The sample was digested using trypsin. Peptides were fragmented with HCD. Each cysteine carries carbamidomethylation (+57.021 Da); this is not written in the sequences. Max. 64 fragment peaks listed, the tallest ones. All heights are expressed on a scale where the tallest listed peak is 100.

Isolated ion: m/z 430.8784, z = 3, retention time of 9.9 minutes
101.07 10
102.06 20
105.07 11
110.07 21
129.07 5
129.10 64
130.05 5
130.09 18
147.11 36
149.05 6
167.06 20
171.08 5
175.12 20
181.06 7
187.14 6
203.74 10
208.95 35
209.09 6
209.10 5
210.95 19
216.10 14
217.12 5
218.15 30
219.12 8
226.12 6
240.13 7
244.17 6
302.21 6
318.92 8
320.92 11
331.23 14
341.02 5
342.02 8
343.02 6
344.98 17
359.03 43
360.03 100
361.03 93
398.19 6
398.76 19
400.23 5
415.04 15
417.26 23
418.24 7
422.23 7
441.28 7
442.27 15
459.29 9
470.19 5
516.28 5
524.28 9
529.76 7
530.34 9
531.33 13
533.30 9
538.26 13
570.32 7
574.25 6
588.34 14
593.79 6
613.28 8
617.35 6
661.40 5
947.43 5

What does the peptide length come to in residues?
A total of 11 residues.

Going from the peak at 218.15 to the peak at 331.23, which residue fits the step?
For a gap of 113.08, the match is leucine or isoleucine (L/I), with residue mass 113.08.

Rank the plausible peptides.
SQKDDEEQIAK
Conf.: very high, 99%

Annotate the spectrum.
101.07 imm(Q); 102.06 imm(E); 129.10 y1-H2O+; 130.09 y1-NH3+; 147.11 y1+; 216.10 b2+; 218.15 y2+; 331.23 y3+; 441.28 y4-H2O+; 442.27 y4-NH3+; 459.29 y4+; 529.76 y9-NH3++; 538.26 y9++; 570.32 y5-H2O+; 574.25 b5+; 588.34 y5+; 593.79 y10-NH3++; 947.43 y8+

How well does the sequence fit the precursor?
Compared with the calculated m/z (430.8773), the error amounts to +2.7 ppm.

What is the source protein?
ESF1 homolog (ESF1, Q9H501), residues 571 to 581.